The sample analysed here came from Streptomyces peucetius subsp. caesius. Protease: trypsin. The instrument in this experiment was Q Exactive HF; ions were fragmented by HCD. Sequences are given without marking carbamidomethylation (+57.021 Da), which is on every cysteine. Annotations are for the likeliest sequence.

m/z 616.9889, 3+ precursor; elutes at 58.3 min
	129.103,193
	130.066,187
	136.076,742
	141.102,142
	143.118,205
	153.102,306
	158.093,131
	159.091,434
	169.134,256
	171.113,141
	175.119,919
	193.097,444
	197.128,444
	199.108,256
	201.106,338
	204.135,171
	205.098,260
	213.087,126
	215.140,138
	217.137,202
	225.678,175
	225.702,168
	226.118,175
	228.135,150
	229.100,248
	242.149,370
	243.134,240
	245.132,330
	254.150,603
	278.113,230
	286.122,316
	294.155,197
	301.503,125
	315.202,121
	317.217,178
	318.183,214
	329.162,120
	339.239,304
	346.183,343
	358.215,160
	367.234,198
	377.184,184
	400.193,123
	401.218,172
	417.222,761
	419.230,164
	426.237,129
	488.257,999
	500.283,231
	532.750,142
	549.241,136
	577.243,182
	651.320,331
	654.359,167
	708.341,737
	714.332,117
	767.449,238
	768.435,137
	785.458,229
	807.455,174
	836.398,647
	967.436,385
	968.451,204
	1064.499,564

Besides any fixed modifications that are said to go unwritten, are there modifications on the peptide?
No, none.

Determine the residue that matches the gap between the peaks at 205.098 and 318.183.
Subtraction gives 113.085, which matches the residue mass of leucine or isoleucine (L/I) (113.084).

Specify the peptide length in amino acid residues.
Residues: 19.

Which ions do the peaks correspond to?
imm. Y	136.08
GL-CO internal	143.12
y1-NH3+	158.09
PV-CO internal	169.13
GL internal	171.11
y1+	175.12
PV internal	197.13
TP internal	199.11
PM-CO internal	201.11
b2+	205.10
LT internal	215.14
PM internal	229.10
PVG internal	254.15
PMG internal	286.12
b3+	318.18
y3-NH3+	329.16
y3+	346.18
PVGL internal	367.23
y4-NH3+	400.19
b4-H2O+	401.22
y4+	417.22
b4+	419.23
y5+	488.26
y11++	532.75
PMGAGY internal	577.24
y6+	651.32
b7-H2O+	654.36
y7+	708.34
b8-H2O+	767.45
b8+	785.46
y9+	836.40
y10+	967.44
y11+	1064.50

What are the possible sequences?
FGLTPVGLPMGAGYAAGNR
Confidence in the match: almost certain